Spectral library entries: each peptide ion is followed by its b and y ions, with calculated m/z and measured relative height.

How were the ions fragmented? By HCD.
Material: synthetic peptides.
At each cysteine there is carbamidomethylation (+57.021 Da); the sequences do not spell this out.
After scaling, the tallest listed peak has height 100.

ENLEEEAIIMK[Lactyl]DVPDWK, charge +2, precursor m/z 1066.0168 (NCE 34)
m/z=147.113 ab=9 id=y1
m/z=244.093 ab=31 id=b2
m/z=333.192 ab=57 id=y2
m/z=357.177 ab=15 id=b3
m/z=448.219 ab=8 id=y3
m/z=486.219 ab=8 id=b4
m/z=545.272 ab=100 id=y4
m/z=615.262 ab=5 id=b5
m/z=644.340 ab=22 id=y5
m/z=744.305 ab=5 id=b6
m/z=759.367 ab=9 id=y6
m/z=815.342 ab=12 id=b7
m/z=928.426 ab=6 id=b8
m/z=959.483 ab=11 id=y7
m/z=1090.524 ab=14 id=y8
m/z=1203.608 ab=18 id=y9
m/z=1316.692 ab=6 id=y10
m/z=1372.667 ab=4 id=b11
m/z=1387.729 ab=9 id=y11

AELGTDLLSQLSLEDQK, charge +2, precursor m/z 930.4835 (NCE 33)
m/z=147.113 ab=8 id=y1
m/z=201.087 ab=49 id=b2
m/z=275.171 ab=21 id=y2
m/z=314.171 ab=11 id=b3
m/z=371.193 ab=5 id=b4
m/z=390.198 ab=27 id=y3
m/z=472.240 ab=3 id=b5
m/z=519.241 ab=30 id=y4
m/z=587.267 ab=10 id=b6
m/z=632.325 ab=21 id=y5
m/z=700.351 ab=11 id=b7
m/z=719.357 ab=51 id=y6
m/z=813.435 ab=5 id=b8
m/z=832.441 ab=36 id=y7
m/z=900.467 ab=1 id=b9
m/z=960.500 ab=12 id=y8
m/z=1028.526 ab=3 id=b10
m/z=1047.532 ab=100 id=y9
m/z=1141.610 ab=1 id=b11
m/z=1160.616 ab=51 id=y10
m/z=1273.700 ab=18 id=y11
m/z=1388.727 ab=22 id=y12
m/z=1489.774 ab=9 id=y13
m/z=1546.796 ab=17 id=y14
m/z=1659.880 ab=3 id=y15

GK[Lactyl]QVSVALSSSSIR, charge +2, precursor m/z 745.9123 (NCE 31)
m/z=175.119 ab=43 id=y1
m/z=258.145 ab=67 id=b2
m/z=288.203 ab=8 id=y2
m/z=386.203 ab=51 id=b3
m/z=428.250 ab=3 id=b8 2+
m/z=462.267 ab=1 id=y4
m/z=485.272 ab=9 id=b4
m/z=549.299 ab=20 id=y5
m/z=572.304 ab=4 id=b5
m/z=617.344 ab=3 id=y12 2+
m/z=636.331 ab=48 id=y6
m/z=749.415 ab=41 id=y7
m/z=820.452 ab=73 id=y8
m/z=855.493 ab=2 id=b8
m/z=919.521 ab=23 id=y9
m/z=1006.553 ab=100 id=y10
m/z=1105.621 ab=53 id=y11
m/z=1233.680 ab=23 id=y12

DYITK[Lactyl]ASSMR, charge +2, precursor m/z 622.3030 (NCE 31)
m/z=175.119 ab=38 id=y1
m/z=276.134 ab=1 id=y5 2+
m/z=279.098 ab=78 id=b2
m/z=392.182 ab=14 id=b3
m/z=393.191 ab=9 id=y3
m/z=426.716 ab=11 id=y7 2+
m/z=480.223 ab=38 id=y4
m/z=483.258 ab=2 id=y8 2+
m/z=493.229 ab=5 id=b4
m/z=551.261 ab=67 id=y5
m/z=564.790 ab=1 id=y9 2+
m/z=751.377 ab=40 id=y6
m/z=851.415 ab=3 id=b7
m/z=852.424 ab=100 id=y7
m/z=965.508 ab=30 id=y8
m/z=1128.572 ab=1 id=y9

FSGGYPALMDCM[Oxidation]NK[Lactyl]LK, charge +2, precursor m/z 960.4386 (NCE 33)
m/z=147.113 ab=56 id=y1
m/z=235.108 ab=55 id=b2
m/z=260.197 ab=32 id=y2
m/z=349.151 ab=100 id=b4
m/z=460.313 ab=45 id=y3
m/z=512.214 ab=41 id=b5
m/z=574.356 ab=40 id=y4
m/z=814.878 ab=23 id=y13 2+

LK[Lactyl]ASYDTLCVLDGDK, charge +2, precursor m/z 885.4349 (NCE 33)
m/z=147.113 ab=35 id=y1
m/z=314.207 ab=100 id=b2
m/z=319.161 ab=21 id=y3
m/z=385.245 ab=40 id=b3
m/z=434.188 ab=31 id=y4
m/z=472.277 ab=10 id=b4
m/z=547.272 ab=46 id=y5
m/z=562.768 ab=9 id=b9 2+
m/z=646.341 ab=19 id=y6

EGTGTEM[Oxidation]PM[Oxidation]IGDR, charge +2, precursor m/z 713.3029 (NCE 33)
m/z=175.119 ab=26 id=y1
m/z=187.071 ab=8 id=b2
m/z=288.119 ab=6 id=b3
m/z=290.146 ab=4 id=y2
m/z=345.140 ab=2 id=b4
m/z=347.167 ab=34 id=y3
m/z=352.673 ab=9 id=y6 2+
m/z=426.191 ab=3 id=y7 2+
m/z=446.188 ab=2 id=b5
m/z=460.251 ab=12 id=y4
m/z=607.287 ab=2 id=y5
m/z=620.271 ab=1 id=y11 2+
m/z=704.340 ab=100 id=y6
m/z=851.375 ab=24 id=y7
m/z=980.418 ab=18 id=y8
m/z=1079.438 ab=2 id=b10
m/z=1081.465 ab=9 id=y9
m/z=1138.487 ab=9 id=y10
m/z=1239.534 ab=2 id=y11

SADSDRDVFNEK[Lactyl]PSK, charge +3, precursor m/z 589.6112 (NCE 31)
m/z=147.113 ab=81 id=y1
m/z=159.076 ab=69 id=b2
m/z=234.145 ab=16 id=y2
m/z=274.103 ab=20 id=b3
m/z=316.635 ab=1 id=b6 2+
m/z=330.682 ab=4 id=y5 2+
m/z=331.198 ab=100 id=y3
m/z=423.683 ab=3 id=b8 2+
m/z=461.237 ab=25 id=y7 2+
m/z=531.314 ab=25 id=y4
m/z=568.285 ab=14 id=y9 2+
m/z=618.760 ab=1 id=b11 2+
m/z=646.336 ab=13 id=y10 2+
m/z=660.356 ab=17 id=y5
m/z=703.849 ab=3 id=y11 2+
m/z=747.365 ab=49 id=y12 2+
m/z=774.399 ab=23 id=y6
m/z=804.879 ab=88 id=y13 2+
m/z=810.860 ab=1 id=b14 2+
m/z=840.397 ab=20 id=y14 2+
m/z=846.359 ab=31 id=b8
m/z=921.468 ab=4 id=y7
m/z=993.427 ab=23 id=b9
m/z=1020.536 ab=1 id=y8
m/z=1107.470 ab=4 id=b10
m/z=1135.563 ab=6 id=y9
m/z=1236.513 ab=4 id=b11